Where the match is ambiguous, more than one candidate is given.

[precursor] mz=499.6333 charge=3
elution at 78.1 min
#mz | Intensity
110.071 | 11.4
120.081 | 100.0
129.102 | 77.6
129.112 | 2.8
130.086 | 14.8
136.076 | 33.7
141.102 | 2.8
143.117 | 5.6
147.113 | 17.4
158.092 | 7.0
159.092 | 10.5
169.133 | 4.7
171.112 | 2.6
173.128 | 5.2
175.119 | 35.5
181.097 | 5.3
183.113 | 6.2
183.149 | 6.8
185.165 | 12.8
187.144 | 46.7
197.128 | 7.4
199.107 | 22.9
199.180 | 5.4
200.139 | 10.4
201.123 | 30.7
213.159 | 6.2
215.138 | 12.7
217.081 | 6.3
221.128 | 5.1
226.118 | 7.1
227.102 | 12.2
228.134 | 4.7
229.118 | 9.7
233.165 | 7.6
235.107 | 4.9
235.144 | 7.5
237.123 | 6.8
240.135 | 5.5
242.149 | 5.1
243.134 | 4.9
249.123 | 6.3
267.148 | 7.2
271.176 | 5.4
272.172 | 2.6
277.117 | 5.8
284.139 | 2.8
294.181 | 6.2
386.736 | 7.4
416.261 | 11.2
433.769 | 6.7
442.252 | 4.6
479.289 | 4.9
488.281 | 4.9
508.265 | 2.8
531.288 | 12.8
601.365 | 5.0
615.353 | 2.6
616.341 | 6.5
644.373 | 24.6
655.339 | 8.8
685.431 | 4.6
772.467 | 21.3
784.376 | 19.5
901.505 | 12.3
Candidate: (cam)-VNLEVIKPWITK
Estimated confidence: 35%
Neutral mass: 1495.878 Da
Explained peaks: a1 = 129.102 | y1-17 = 130.086 | y1 = 147.113 | Imm-W = 159.092 | y6(2+) = 386.736 | y5 = 644.373 | y6 = 772.467

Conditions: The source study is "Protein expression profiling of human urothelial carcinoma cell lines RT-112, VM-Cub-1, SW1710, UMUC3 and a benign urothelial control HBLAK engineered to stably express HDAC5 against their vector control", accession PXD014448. The material is from Homo sapiens. The sample: strain: SW1710; material: cultured cells; genotype: empty vector control; health: urothelial carcinoma; medium: DMEM GlutaMAX with 10% fetal calf serum. Protease: trypsin. These are HCD spectra acquired on Q Exactive.